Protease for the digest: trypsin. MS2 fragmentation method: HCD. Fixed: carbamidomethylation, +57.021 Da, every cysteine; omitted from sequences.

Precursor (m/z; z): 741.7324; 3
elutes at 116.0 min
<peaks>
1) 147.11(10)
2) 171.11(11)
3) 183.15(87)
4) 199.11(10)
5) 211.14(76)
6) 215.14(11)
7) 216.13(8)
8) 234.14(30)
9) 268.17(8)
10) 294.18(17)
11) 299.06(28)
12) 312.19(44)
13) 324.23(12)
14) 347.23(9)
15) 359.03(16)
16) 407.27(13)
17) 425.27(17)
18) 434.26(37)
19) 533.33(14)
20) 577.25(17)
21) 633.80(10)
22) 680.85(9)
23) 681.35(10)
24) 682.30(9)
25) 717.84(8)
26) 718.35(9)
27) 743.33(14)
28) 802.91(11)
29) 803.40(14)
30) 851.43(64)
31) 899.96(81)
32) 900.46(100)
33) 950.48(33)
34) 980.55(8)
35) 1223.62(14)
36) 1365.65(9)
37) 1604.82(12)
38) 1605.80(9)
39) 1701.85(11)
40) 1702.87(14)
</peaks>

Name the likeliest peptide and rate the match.
LPITPPPFHNEGNYIVSLSK
Estimated probability: 99%

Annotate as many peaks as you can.
900.46 (y16^2+ iso1); 183.15 (a2); 899.96 (y16^2+); 211.14 (b2); 851.43 (y15^2+); 312.19 (internal PIT); 434.26 (y4); 950.48 (y17^2+); 234.14 (y2); 425.27 (b4); 294.18 (internal PIT-H2O); 533.33 (y5); 803.40 (y14^2+ iso1); 1223.62 (y11); 407.27 (b4-H2O); 1604.82 (y14); 324.23 (b3); 171.11 (internal TP-CO); 802.91 (y14^2+); 215.14 (internal IT); 1701.85 (y15); 681.35 (y12^2+ iso1); 199.11 (internal TP); 147.11 (y1); 347.23 (y3); 680.85 (y12^2+); 980.55 (y9); 216.13 (y2-H2O)

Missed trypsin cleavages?
No.